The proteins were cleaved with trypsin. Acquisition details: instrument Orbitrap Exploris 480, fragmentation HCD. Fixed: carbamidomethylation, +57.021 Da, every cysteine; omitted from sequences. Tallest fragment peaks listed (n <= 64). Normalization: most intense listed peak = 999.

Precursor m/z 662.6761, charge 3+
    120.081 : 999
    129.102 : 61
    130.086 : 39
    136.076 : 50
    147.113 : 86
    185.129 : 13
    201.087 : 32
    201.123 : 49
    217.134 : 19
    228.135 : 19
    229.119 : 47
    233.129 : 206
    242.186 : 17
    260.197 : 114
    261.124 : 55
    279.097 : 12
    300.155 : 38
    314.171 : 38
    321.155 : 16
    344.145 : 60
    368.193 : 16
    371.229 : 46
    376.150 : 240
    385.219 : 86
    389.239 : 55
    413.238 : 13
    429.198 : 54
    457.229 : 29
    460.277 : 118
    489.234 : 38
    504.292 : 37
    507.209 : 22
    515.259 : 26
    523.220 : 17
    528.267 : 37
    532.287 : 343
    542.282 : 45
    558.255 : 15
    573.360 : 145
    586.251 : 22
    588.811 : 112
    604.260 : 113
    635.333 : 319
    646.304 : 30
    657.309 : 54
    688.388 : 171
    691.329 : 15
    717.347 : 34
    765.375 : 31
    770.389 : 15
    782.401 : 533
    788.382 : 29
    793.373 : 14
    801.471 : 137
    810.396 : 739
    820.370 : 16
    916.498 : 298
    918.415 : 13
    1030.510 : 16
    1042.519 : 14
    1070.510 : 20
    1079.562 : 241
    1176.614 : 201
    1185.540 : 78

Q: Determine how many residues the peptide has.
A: It has 16 residues.

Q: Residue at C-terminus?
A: Lysine (K).

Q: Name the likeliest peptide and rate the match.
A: RVEFMFPYDLDLAELK (99%)

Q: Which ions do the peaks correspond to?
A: 120.081 is b2-NH3^2, 129.102 is y1-H2O, 130.086 is y1-NH3, 136.076 is immonium Y, 147.113 is y1, 185.129 is internal LA, 201.087 is internal AE, 201.123 is internal VE-CO, 229.119 is internal VE, 233.129 is internal PY-CO, 242.186 is y2-H2O, 260.197 is y2, 261.124 is internal PY, 279.097 is internal YD, 300.155 is internal DLA, 314.171 is internal LAE, 344.145 is internal DLD, 368.193 is b3-NH3, 371.229 is y3-H2O, 376.150 is internal PYD, 385.219 is b3, 389.239 is y3, 413.238 is internal LDLA, 429.198 is internal DLAE, 457.229 is internal DLDL, 460.277 is y4, 489.234 is internal PYDL, 504.292 is a4, 507.209 is internal YDLD, 515.259 is b4-NH3, 523.220 is internal FPYD, 532.287 is b4, 573.360 is y5, 588.811 is y10^2, 604.260 is internal PYDLD, 646.304 is b5-NH3, 688.388 is y6, 717.347 is internal PYDLDL, 782.401 is a6, 793.373 is b6-NH3, 801.471 is y7, 810.396 is b6, 916.498 is y8, 1042.519 is a8, 1070.510 is b8, 1079.562 is y9, 1176.614 is y10, 1185.540 is b9

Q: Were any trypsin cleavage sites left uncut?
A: 1 skipped, after R1.

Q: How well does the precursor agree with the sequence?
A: Error in ppm: +4.8 (calculated m/z 662.6729).

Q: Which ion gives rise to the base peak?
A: Peak m/z 120.081 -> b2-NH3^2: the first 2 residues (RV), charge 2+ after loss of ammonia.